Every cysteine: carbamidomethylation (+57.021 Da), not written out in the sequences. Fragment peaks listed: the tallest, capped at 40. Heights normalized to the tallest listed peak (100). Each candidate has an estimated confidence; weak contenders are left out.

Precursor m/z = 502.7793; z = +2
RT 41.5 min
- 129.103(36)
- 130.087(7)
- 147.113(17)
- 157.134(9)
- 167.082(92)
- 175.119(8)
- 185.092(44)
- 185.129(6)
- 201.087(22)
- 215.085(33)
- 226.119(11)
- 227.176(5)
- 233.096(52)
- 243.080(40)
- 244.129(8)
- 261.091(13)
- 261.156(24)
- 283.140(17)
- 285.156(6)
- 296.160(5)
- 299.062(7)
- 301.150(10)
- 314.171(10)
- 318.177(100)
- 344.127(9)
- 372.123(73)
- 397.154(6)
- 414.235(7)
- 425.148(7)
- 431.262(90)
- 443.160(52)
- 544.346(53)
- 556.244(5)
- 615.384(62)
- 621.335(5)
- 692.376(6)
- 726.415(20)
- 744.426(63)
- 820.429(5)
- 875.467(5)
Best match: AIQAFVEAR, probability 0.65; alternatively another sequence or form, probability 0.35
Observed mass: 1003.544 Da
Assignments:
175.119 y1
621.335 y5
692.376 y6
820.429 y7
185.129 b2
296.160 b3-NH3
157.134 a2

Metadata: The sample was prepared from Moorella thermoacetica ATCC 39073. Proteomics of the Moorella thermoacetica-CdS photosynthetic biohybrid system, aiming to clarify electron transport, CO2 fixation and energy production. Sample conditions: strain: ATCC 39073. Cleavage enzyme: trypsin. Setup: Orbitrap Fusion Lumos, HCD.